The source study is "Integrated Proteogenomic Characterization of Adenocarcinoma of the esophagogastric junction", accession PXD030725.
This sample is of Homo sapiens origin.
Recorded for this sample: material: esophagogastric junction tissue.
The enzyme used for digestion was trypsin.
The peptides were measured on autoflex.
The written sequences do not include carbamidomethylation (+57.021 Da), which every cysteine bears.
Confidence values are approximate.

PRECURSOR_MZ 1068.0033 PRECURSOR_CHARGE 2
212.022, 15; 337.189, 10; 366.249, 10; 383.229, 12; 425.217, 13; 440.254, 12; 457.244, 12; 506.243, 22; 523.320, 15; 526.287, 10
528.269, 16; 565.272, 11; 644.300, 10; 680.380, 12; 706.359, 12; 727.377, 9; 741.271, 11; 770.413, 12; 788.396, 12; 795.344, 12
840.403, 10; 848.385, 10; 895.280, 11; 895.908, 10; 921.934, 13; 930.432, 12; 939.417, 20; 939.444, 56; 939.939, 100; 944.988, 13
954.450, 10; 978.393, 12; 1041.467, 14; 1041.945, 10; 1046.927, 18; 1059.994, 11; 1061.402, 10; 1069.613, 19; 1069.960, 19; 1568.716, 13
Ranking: {"ASVPTIQDQASAMQ[Deamidated]LSQCAK": 0.15, "ASVPTIQDQ[Deamidated]ASAMQLSQCAK": 0.15, "ASVPTIQ[Deamidated]DQASAMQLSQCAK": 0.10, "something else": 0.60}
The doubt is over which residue is modified.
Peak identities for the first candidate: y4 (506.243), y6 (706.359), y15++ (840.403), y17++ (939.444), y17-H2O++ (930.432), b4-H2O (337.189), y17++ iso1 (939.939)